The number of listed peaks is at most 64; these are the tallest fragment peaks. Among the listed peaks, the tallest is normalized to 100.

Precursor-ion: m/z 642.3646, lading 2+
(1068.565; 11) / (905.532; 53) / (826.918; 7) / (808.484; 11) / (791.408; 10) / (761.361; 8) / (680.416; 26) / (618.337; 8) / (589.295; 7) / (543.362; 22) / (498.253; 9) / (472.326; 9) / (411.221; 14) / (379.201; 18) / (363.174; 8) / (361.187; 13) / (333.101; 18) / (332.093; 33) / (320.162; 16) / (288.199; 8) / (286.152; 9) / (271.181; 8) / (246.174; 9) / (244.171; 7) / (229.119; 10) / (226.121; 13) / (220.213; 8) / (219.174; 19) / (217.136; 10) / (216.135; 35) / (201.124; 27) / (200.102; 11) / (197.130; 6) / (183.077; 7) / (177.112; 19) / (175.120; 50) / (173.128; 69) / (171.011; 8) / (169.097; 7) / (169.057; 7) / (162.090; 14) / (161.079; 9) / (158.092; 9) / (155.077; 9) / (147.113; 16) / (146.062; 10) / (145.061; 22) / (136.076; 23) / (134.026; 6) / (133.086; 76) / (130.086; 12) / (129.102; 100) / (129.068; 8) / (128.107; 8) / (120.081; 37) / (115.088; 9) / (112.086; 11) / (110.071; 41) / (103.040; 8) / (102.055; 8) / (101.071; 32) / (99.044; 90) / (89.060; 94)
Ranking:
1. SKYPQHALALR	0.99
Mods: none
Precursor mass error: +0.0 ppm
Bonds covered: 8 of 10
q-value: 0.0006
Species: Mus musculus
Order not shown by the fragments: S1-K2, L8-A9
Fragment annotation:
imm(Q)	101.071
imm(H)	110.071
imm(R-NH3)	112.086
imm(Y)	136.076
y1-NH3	158.092
y1	175.120
b2	216.135
y2-NH3	271.181
y2	288.199
b3-H2O	361.187
b3	379.201
y4	472.326
y5	543.362
internal PQHALA	618.337
y6	680.416
y7	808.484
y8	905.532

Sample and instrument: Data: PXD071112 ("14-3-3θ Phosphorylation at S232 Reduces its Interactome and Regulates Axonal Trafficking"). The material is from Mus musculus. Sample conditions: material: cerebral cortex; genotype: 14-3-3θ S232A knock-in; sex: female; time: 3 months of age; extract: anti-14-3-3θ immunoprecipitation. Protease for the digest: trypsin. Fragmentation by HCD; spectra measured on LTQ Orbitrap Velos.